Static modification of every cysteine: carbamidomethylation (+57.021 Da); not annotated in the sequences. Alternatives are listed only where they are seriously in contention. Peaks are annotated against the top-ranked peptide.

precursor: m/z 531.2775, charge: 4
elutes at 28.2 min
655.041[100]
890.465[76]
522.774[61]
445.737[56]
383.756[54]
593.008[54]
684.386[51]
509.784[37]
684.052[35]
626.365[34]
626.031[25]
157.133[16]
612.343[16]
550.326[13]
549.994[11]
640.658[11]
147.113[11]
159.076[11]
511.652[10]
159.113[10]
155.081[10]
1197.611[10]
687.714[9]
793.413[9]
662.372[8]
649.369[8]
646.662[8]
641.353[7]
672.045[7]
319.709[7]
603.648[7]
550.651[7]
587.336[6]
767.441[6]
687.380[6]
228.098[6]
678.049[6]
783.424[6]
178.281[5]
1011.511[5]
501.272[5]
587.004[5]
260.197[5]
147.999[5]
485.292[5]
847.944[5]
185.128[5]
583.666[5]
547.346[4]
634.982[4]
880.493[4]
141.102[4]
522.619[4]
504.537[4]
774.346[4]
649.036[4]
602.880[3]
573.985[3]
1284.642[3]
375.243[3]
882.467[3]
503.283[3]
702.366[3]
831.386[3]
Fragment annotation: 147.113 (y1), 157.133 (a2), 185.128 (b2), 260.197 (y2), 522.619 (y13³⁺), 603.648 (y15³⁺), 646.662 (y16³⁺), 767.441 (y6), 783.424 (y13²⁺), 847.944 (y14²⁺)
What it could be:
1) ALENETNERNLAHQELIK | high, 90%
PTMs: none; Elemental formula: C89H148N28O32; Backbone bonds with an ion: 7 of 17; Protein: Centrosomal protein CEP57L1 (CEP57L1, Q8IYX8); Location: 93-110; Observed mass: 2121.081 Da

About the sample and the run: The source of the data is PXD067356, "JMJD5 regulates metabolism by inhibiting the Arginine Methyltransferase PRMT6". Species in the dataset: Homo sapiens and Mus musculus. Sample details: genotype: JMJD5 catalytically dead mutant. The digesting enzyme was trypsin. Spectra from Orbitrap Fusion Lumos, fragmentation method HCD.